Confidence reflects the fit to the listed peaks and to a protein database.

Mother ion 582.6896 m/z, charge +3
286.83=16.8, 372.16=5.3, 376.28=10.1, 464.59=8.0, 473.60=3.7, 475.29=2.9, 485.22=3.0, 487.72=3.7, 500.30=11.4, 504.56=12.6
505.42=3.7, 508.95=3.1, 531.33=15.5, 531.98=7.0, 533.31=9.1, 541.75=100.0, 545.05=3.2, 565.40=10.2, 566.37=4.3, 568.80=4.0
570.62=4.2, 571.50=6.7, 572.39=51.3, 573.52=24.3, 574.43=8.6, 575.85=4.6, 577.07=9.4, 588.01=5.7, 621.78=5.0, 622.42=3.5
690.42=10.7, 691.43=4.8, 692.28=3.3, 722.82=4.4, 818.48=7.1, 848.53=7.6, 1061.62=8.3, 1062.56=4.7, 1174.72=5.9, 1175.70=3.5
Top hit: (tmt)-SFIIQQDIPVK(tmt) (confidence 99%)
Modified residues: a TMT 6/10/11-plex tag on the N-terminus and a TMT 6/10/11-plex tag on K11; Formula: C76[13C]8H138N16[15N]2O21; Monoisotopic mass: 1745.0493 Da; Mass error: -1.3 ppm; Explained intensity: 43%; Bonds covered: 6 of 10; Neutral mass: 1745.047 Da; Residues whose order the peaks leave open: S1-I4, Q6-D7
Fragment ions: 572.39: y3; 573.52: y3 isotope; 286.83: y3++; 531.33: b7++; 690.42: b4; 376.28: y1; 1061.62: b7; 464.59: y6++ or b6-H2O++; 818.48: b5; 1174.72: b8; 588.01: b8++; 691.43: b4 isotope; 1062.56: b7 isotope; 1175.70: b8 isotope; 475.29: y2

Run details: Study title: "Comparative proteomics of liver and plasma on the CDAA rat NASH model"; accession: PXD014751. Source organism: Rattus norvegicus. Recorded for this sample: strain: Han Wistar (RjHan:WI); time: 12 weeks on diet; diet: CDAA and CSAA animals mixed in one TMT plex. Proteolysis: trypsin. The measurements used Orbitrap Fusion Lumos as the mass spectrometer and CID for fragmentation. The fragment scans are low resolution (about ±0.5 m/z).